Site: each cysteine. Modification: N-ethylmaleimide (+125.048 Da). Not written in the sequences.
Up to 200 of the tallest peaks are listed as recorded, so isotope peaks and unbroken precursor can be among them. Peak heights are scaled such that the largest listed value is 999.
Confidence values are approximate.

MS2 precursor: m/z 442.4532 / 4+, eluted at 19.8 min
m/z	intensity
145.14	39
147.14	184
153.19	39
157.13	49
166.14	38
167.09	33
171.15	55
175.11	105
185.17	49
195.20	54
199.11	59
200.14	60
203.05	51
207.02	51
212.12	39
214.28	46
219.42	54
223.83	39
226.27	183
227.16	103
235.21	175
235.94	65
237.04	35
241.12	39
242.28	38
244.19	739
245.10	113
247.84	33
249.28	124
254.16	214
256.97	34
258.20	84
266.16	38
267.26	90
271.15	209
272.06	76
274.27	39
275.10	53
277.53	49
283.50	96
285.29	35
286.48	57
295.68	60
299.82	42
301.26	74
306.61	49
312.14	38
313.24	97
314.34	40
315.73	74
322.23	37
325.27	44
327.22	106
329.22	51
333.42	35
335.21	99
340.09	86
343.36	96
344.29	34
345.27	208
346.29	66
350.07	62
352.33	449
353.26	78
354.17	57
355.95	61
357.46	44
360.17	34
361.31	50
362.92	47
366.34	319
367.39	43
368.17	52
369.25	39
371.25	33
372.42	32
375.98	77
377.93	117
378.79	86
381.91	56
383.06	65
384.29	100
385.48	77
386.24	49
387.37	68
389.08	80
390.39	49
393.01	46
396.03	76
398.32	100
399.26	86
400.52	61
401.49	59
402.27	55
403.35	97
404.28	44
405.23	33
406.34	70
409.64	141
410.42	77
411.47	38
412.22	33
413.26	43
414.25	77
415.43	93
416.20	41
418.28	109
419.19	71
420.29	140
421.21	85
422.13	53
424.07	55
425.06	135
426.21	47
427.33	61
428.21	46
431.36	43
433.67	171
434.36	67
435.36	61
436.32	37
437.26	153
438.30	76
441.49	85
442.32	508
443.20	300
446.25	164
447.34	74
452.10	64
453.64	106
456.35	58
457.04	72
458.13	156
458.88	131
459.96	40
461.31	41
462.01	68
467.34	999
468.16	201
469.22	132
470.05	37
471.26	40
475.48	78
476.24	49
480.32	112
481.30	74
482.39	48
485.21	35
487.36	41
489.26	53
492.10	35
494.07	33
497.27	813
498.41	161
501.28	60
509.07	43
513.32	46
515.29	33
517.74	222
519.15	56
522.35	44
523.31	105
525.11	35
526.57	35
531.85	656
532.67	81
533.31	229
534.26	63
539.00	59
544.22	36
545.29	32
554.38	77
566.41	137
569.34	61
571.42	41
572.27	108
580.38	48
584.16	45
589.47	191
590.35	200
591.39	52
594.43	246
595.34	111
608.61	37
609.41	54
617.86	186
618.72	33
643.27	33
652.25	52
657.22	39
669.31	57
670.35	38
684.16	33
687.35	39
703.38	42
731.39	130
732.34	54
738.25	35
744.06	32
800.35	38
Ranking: {"NRPEPHSDEN[Deamidated]GSTTPK": "strong"}
Modifications: deamidation on N10 | Elemental formula: C71H111N23O30 | Calculated monoisotopic mass: 1765.7867 Da | Mass error: -1.7 ppm | Intensity explained: 32% | Bonds covered: 11 of 15 | From protein: CCAAT/enhancer-binding protein zeta (CEBPZ, Q03701) | Neutral mass: 1765.784 Da
Labelled peaks:
b8^2+ 467.34
b4 497.27
y2 244.19
b9^2+ 531.85
b6^2+ 366.34
y5 533.31
b2-NH3 254.16
b2 271.15
y3 345.27
y6 590.35
b10^2+ 589.47
b11^2+ 617.86
y1 147.14
y4 446.25
b4 isotope 498.41
b6 731.39
b4^2+ 249.28
y3-H2O 327.22
y5 isotope 534.26
b6 isotope 732.34
y6 isotope 591.39

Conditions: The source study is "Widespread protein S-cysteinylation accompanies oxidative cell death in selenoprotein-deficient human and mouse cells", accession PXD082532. The study covers Homo sapiens and Mus musculus. Experimental condition: extract: in-gel tryptic digest. The enzyme used for digestion was trypsin. Spectra were acquired by HCD fragmentation; the instrument was Orbitrap Fusion Lumos. Low-resolution MS/MS; allow 0.5 m/z on fragment masses.